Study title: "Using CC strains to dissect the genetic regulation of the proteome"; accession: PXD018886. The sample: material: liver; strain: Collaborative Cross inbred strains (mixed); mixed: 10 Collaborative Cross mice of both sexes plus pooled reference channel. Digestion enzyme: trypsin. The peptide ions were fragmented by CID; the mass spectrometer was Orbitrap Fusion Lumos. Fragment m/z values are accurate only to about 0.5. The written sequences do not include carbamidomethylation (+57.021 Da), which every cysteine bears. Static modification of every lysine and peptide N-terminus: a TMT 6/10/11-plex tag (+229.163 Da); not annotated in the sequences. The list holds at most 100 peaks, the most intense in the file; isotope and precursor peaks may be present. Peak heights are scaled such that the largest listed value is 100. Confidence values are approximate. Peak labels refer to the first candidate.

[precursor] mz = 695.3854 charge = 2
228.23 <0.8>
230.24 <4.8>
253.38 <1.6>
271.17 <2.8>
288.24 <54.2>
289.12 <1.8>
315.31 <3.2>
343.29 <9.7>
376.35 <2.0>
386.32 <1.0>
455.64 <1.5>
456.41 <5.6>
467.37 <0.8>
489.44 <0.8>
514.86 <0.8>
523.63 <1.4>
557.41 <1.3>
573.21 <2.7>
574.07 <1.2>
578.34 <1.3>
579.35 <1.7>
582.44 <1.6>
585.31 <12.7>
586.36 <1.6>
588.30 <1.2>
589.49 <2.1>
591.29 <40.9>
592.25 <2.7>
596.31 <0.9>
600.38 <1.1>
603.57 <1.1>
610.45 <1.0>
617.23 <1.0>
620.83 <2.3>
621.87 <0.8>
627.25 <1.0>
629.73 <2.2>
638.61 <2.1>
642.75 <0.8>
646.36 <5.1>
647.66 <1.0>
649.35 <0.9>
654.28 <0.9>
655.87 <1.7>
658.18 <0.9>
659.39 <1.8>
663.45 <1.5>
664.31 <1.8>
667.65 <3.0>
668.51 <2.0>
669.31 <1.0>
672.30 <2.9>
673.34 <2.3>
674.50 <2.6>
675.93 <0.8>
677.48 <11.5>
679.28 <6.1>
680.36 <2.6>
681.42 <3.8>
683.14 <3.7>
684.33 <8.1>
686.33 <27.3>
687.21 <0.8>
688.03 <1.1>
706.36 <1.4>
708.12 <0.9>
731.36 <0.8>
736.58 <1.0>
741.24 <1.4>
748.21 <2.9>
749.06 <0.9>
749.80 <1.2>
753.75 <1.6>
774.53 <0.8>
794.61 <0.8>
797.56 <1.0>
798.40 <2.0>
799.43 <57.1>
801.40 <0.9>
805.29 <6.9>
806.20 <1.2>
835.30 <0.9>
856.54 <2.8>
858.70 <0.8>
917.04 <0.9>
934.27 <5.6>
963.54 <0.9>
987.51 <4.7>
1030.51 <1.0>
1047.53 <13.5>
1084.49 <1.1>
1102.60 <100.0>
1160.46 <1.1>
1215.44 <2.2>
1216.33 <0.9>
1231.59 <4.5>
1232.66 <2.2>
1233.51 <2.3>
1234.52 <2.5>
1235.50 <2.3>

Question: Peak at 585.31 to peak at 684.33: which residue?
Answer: A residue mass of 99.07, that of valine (V), matches the observed gap of 99.02.

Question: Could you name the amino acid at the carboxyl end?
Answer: Residue: arginine (R).

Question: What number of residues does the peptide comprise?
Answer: Number of residues: 10.

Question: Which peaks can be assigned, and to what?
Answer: 288.24 [y2] | 591.29 [y5] | 805.29 [y7] | 1047.53 [y9] | 343.29 [b1] | 456.41 [b2] | 585.31 [b3] | 684.33 [b4] | 799.43 [b5] | 856.54 [b6] | 987.51 [b7] | 1102.60 [b8] | 271.17 [y2-NH3] | 573.21 [y5-H2O] | 315.31 [a1] | 686.33 [parent-H2O++] | 574.07 [y5-H2O isotope] | 586.36 [b3 isotope] | 592.25 [y5 isotope] | 806.20 [y7 isotope]

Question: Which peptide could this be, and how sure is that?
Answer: IIEVDGMDLR - confident

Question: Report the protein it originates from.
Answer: Multiple PDZ domain protein (Mpdz, Q8VBX6), residues 1196 to 1205.